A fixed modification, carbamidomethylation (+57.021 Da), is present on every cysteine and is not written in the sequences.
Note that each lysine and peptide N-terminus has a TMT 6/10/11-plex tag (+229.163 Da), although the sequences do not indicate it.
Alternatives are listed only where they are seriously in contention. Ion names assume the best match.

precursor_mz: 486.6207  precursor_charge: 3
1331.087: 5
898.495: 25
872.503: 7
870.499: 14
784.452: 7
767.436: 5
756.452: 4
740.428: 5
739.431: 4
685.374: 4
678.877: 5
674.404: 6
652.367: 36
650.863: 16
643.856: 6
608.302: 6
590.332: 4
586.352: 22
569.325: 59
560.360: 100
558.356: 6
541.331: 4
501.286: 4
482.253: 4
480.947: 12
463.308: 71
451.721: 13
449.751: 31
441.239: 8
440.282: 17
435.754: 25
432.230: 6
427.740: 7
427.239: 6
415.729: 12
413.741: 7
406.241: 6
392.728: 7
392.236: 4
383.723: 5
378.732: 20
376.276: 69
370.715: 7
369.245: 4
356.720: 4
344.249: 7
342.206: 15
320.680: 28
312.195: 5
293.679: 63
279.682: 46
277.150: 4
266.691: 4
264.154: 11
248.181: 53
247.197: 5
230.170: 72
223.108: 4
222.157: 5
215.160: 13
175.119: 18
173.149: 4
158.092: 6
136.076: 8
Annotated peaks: 230.170 is intact tag | 293.679 is b3^2+ | 342.206 is b4^2+ | 376.276 is y1 | 383.723 is b5-H2O^2+ | 392.728 is b5^2+ | 440.282 is b2-NH3 | 441.239 is b6-NH3^2+ | 449.751 is b6^2+ | 463.308 is y2 | 480.947 is p-NH3^3+ | 558.356 is a3 | 560.360 is y3 | 569.325 is b3-NH3 | 586.352 is b3 | 674.404 is y4 | 756.452 is a5 | 784.452 is b5 | 870.499 is a6 | 872.503 is y6 | 898.495 is b6
Peptide matches: {"RAEPTNPSK": "very strong"}
Chemical formula: C57[13C]8H110N16[15N]2O19; Monoisotopic mass: 1456.8404 Da; Mass error: -0.1 ppm; Backbone bonds with an ion: 6 of 8; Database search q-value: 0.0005; Organism: Homo sapiens; Neutral mass: 1456.840 Da

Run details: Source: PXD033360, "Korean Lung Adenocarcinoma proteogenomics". Species sampled: Homo sapiens. Sample details: material: lung tissue; clinical group: never-smoker lung adenocarcinoma without EGFR or ALK alteration; extract: tryptic peptides, high-pH reversed-phase fraction, global proteome; fraction: 12. Digest: trypsin. Which instrument and fragmentation? Q Exactive and HCD.